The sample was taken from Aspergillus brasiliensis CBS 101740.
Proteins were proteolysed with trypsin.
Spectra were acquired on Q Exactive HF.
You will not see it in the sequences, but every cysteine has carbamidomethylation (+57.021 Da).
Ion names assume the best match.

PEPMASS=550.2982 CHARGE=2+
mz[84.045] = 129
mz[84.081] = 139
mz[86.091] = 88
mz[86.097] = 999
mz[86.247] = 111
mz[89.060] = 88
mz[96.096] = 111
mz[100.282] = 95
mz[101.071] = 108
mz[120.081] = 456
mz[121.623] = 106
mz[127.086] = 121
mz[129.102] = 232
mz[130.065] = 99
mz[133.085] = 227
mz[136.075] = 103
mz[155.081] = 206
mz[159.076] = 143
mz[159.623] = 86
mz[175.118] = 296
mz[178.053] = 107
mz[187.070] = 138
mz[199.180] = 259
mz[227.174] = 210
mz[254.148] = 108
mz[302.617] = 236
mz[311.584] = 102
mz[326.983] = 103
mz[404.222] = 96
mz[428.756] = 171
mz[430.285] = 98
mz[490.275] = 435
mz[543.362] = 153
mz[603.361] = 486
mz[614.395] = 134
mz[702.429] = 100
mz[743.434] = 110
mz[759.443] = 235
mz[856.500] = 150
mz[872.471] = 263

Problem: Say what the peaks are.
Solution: 175.118 = y1 +R, 490.275 = y4 +PAF, 603.361 = y5 +L, 702.429 = y6 +V, 759.443 = y7 +G, 856.500 = y8 +P, 428.756 = y8^2+, 187.070 = b2 +DA, 159.076 = a2, 127.086 = GP-CO internal, 155.081 = GP internal, 254.148 = PGV internal, 86.097 = Imm-L/I, 120.081 = Imm-F

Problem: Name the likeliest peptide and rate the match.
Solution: DAGPGVLPAFR
Certainty: 99%

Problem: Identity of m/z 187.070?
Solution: What appears at m/z 187.070 is b2, namely the first 2 residues (DA), charge 1+.